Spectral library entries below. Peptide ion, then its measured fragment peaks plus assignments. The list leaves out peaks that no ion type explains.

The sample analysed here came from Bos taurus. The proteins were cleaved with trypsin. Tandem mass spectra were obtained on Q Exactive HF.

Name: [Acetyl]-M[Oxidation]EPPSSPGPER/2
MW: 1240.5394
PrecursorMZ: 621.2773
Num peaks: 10
175.119 19 y1
190.054 50 b1
255.097 9 b2-CH4SO
453.227 11 y9-H2O(2+)
462.233 100 y9(2+)
555.289 34 y5
642.317 13 y6
826.408 23 y8
923.453 28 y9
1052.496 13 y10
Confidence in the match: 0.99

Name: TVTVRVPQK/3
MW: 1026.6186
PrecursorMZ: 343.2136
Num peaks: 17
72.081 61 imm. V
74.060 35 y1(2+)
84.045 32 imm. Q-NH3
84.081 37 imm. K-NH3
101.071 13 imm. Q
129.102 57 y1-H2O
130.086 21 y1-NH3
147.113 34 y1
173.128 100 a2
183.112 5 b2-H2O
201.123 22 b2
363.732 6 y6(2+)
372.222 7 y3
405.745 5 y7-NH3(2+)
414.258 47 y7(2+)
454.785 3 y8-H2O(2+)
463.791 8 y8(2+)
Confidence in the match: 0.99

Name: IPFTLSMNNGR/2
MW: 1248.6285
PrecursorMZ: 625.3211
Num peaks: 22
120.081 93 imm. F
173.128 100 internal LS-CO
175.118 28 y1
183.149 23 a2
201.123 58 internal LS
211.143 37 b2
217.133 41 internal PF-CO
245.128 34 internal PF
328.165 12 internal PFT-H2O
346.175 30 internal PFT
460.222 15 y4
511.249 12 y9-H2O(2+)
559.772 34 y10-H2O(2+)
568.778 55 y10(2+)
591.270 13 y5
616.321 12 parent-H2O(2+)
678.297 70 y6
791.381 53 y7
886.459 16 b8-H2O
892.426 68 y8
1039.499 50 y9
1136.562 11 y10
Confidence in the match: 0.99

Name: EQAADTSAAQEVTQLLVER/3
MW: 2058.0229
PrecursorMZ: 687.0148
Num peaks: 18
175.119 43 y1
200.103 13 internal QA
230.114 24 a2
240.098 37 b2-H2O
258.107 32 b2
304.160 23 y2
311.134 53 b3-H2O
382.174 17 b4-H2O
403.229 52 y3
516.312 51 y4
629.397 28 y5
757.453 29 y6
774.324 16 b8
845.370 20 b9
858.499 100 y7
957.570 48 y8
1086.608 32 y9
1087.617 34 y9 iso1
Confidence in the match: 0.99